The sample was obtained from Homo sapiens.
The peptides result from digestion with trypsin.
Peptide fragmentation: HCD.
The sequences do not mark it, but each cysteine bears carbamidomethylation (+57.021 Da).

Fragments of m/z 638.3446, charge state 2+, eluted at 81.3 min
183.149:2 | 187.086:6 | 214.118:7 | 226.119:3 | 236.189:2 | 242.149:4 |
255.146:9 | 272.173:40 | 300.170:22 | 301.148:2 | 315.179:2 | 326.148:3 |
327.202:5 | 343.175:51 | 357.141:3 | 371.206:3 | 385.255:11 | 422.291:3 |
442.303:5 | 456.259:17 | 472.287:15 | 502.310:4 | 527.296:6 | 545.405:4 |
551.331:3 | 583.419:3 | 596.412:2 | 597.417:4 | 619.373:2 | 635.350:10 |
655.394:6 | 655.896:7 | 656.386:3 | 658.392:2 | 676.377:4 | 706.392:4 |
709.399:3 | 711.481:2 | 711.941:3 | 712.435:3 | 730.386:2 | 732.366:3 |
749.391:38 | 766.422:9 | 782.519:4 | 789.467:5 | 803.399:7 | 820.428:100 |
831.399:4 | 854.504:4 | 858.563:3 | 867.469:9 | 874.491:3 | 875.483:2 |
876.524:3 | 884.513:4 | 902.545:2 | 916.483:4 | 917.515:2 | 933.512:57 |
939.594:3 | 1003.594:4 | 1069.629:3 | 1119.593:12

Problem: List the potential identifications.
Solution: [+43.0058]-LWIANYSLPR
ID confidence: very high
Competing matches: -

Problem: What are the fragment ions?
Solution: 255.146 y2-NH3 | 272.173 y2 | 300.170 int(WI) | 315.179 a2 | 343.175 b2 | 371.206 int(WIA) | 385.255 y3 | 456.259 b3 | 472.287 y4 | 527.296 b4 | 635.350 y5 | 732.366 y6-NH3 | 749.391 y6 | 803.399 y7-NH3 | 820.428 y7 | 916.483 y8-NH3 | 933.512 y8 | 1119.593 y9

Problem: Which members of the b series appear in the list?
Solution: b2, b3 and b4.

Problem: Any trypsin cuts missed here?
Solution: Missed sites: 0.

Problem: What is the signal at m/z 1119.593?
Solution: m/z 1119.593: y9, the last 9 residues (WIANYSLPR), charge 1+.

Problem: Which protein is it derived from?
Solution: U4/U6 small nuclear ribonucleoprotein Prp4 (PRPF4, O43172), residues 179 to 188.